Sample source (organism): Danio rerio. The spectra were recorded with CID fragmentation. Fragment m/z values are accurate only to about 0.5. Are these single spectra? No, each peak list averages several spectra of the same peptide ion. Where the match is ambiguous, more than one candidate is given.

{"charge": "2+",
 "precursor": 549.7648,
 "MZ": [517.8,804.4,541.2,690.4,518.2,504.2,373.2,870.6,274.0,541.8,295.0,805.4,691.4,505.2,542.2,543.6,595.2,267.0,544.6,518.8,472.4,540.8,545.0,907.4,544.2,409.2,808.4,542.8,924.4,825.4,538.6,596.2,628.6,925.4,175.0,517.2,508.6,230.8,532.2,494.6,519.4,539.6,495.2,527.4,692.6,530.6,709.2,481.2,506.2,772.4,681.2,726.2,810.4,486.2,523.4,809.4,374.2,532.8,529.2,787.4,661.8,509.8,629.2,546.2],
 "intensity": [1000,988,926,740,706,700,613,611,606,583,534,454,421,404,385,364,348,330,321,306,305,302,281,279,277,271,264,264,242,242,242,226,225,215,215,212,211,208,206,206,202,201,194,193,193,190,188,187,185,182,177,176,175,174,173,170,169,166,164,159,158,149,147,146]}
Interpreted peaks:
- y1, 175.0
- a2, 267.0
- y2, 274.0
- b2, 295.0
- y3, 373.2
- y3 M+1, 374.2
- b3, 409.2
- y4, 504.2
- parent-H2O^2+, 540.8
- b4, 595.2
- y5, 690.4
- y5 M+1, 691.4
- b5-NH3, 709.2
- b5, 726.2
- y6, 804.4
- y6 M+1, 805.4
- b6, 825.4
- b7-NH3, 907.4
- b7, 924.4
First choice: M(+15.99)FNWMVVR
Est. probability: 0.99
Molecular formula: C50H75N13O11S2; Monoisotopic mass: 1097.5150 Da; Matched intensity: 38%; Backbone bonds with an ion: 6 of 7